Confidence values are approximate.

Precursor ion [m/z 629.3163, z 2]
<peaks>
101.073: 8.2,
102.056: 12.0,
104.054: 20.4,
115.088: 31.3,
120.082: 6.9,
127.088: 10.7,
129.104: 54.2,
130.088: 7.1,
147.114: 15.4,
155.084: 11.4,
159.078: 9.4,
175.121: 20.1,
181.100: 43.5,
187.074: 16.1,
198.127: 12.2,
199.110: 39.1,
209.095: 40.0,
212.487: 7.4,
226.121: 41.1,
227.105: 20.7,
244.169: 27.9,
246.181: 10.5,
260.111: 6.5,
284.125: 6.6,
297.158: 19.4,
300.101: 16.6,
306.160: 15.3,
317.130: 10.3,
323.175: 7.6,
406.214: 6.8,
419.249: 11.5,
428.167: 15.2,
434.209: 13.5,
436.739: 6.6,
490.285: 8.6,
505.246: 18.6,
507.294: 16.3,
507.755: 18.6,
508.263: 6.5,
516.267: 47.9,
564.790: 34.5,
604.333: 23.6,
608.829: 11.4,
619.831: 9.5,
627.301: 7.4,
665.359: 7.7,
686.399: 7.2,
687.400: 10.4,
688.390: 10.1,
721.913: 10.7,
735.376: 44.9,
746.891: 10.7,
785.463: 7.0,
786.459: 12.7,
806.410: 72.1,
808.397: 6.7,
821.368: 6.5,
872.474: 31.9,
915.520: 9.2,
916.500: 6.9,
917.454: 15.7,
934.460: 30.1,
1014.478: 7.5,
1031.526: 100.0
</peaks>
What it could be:
1. EPPQAMNALMR	secure
Mods: none; Molecular formula: C52H88N16O16S2; Monoisotopic mass: 1256.6006 Da; Mass error: +13.9 ppm; Explained intensity: 59%; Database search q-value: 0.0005; From protein: Interleukin enhancer-binding factor 3 (ILF3, Q12906); Protein's organism: Homo sapiens; Neutral mass: 1256.618 Da
Fragment ions:
* 101.073 = immonium Q
* 102.056 = a1
* 104.054 = immonium M
* 175.121 = y1
* 198.127 = internal-PQ-28
* 199.110 = a2
* 209.095 = b2-18
* 226.121 = internal-PQ
* 227.105 = b2
* 297.158 = internal-PQA
* 306.160 = y2
* 317.130 = internal-AMN
* 323.175 = internal-PPQ
* 419.249 = y3
* 434.209 = b4-18
* 490.285 = y4
* 505.246 = b5-18
* 507.755 = y9-17^2
* 516.267 = y9^2
* 564.790 = y10^2
* 604.333 = y5
* 735.376 = y6
* 806.410 = y7
* 821.368 = b8-18
* 917.454 = y8-17
* 934.460 = y8
* 1014.478 = y9-17
* 1031.526 = y9

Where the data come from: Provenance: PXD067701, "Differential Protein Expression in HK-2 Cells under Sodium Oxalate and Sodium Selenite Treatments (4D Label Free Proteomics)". The sample comes from Homo sapiens. Experimental condition: strain: HK-2; material: cells. Protease used: trypsin. Mass spectrometer Q Exactive, fragmentation HCD.